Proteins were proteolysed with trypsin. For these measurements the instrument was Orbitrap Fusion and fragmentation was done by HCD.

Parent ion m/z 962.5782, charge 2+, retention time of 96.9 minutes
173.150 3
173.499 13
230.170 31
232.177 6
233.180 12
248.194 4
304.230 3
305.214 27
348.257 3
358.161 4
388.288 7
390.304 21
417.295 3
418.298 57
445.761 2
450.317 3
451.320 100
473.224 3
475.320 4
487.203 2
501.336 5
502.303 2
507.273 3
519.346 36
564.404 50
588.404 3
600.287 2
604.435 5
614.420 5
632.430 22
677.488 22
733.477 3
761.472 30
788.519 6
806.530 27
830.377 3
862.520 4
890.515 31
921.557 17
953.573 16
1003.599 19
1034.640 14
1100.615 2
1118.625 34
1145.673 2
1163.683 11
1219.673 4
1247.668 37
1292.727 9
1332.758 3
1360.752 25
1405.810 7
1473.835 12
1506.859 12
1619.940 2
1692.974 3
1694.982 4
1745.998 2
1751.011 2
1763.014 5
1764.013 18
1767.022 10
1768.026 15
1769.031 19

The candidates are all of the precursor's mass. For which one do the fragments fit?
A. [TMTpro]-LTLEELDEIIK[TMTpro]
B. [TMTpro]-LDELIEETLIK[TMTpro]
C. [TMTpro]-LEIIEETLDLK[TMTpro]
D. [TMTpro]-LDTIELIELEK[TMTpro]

A, namely [TMTpro]-LTLEELDEIIK[TMTpro]. b and y ion matches: 20 for A, 8 for B, 6 for C and 4 for D.

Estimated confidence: 0.99
Identified fragments: 451.320 is y1 | 564.404 is y2 | 677.488 is y3 | 806.530 is y4 | 921.557 is y5 | 1034.640 is y6 | 1163.683 is y7 | 1292.727 is y8 | 1405.810 is y9 | 1506.859 is y10 | 418.298 is b1 | 519.346 is b2 | 632.430 is b3 | 761.472 is b4 | 890.515 is b5 | 1003.599 is b6 | 1118.625 is b7 | 1247.668 is b8 | 1360.752 is b9 | 1473.835 is b10 | 788.519 is y4-H2O | 1145.673 is y7-H2O | 501.336 is b2-H2O | 614.420 is b3-H2O | 1100.615 is b7-H2O | 390.304 is a1 | 604.435 is a3 | 733.477 is a4 | 862.520 is a5 | 1219.673 is a8 | 1332.758 is a9 | 953.573 is prec-H2O++ | 358.161 is int ELD | 473.224 is int TLEE | 487.203 is int EELD | 305.214 is tag ion